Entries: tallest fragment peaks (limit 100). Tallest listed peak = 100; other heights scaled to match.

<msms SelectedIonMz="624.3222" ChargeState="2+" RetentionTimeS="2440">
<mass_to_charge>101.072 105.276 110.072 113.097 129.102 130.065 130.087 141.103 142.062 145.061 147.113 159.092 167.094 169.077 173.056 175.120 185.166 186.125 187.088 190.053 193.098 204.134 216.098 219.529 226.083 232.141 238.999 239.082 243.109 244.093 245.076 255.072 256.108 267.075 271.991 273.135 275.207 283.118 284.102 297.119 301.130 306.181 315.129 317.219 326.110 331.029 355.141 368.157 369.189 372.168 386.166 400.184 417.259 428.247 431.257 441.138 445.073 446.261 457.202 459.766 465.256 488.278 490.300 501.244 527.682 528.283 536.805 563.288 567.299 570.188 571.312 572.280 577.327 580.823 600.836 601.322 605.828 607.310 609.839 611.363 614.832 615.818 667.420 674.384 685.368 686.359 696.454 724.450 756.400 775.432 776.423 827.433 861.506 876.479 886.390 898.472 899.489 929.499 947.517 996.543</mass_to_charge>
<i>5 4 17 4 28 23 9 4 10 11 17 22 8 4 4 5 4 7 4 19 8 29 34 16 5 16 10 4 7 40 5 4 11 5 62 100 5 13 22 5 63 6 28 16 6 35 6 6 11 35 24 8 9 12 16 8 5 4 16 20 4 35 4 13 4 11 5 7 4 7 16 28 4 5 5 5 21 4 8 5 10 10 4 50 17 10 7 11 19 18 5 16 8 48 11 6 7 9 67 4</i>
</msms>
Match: NWATTPSSQKK
Confidence: 0.99
PTMs: none
Monoisotopic mass: 1246.6306 Da
Precursor mass error: -0.6 ppm
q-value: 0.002
Peptide ends: one end was not made by the enzyme
Marked peaks:
ion	m/z
y1	147.113
y2	275.207
y4	490.300
y5	577.327
y6	674.384
y7	775.432
y8	876.479
y9	947.517
y10++	567.299
b2	301.130
b3	372.168
y1-H2O	129.102
y1-NH3	130.087
y9-H2O	929.499
y9-H2O++	465.256
b2-H2O	283.118
b2-NH3	284.102
b3-NH3	355.141
a2	273.135
internal-PSSQ	400.184
imm. Q	101.072
imm. W	159.092

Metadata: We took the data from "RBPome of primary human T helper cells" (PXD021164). The analysed material came from Homo sapiens. Sample details: material: CD4+ T helper cells (TH0 culture); treatment: UV crosslinking; extract: oligo-dT RNA interactome capture eluate, RNase treated. Proteins were digested with trypsin. MS instrument: Q Exactive HF | fragmentation: HCD.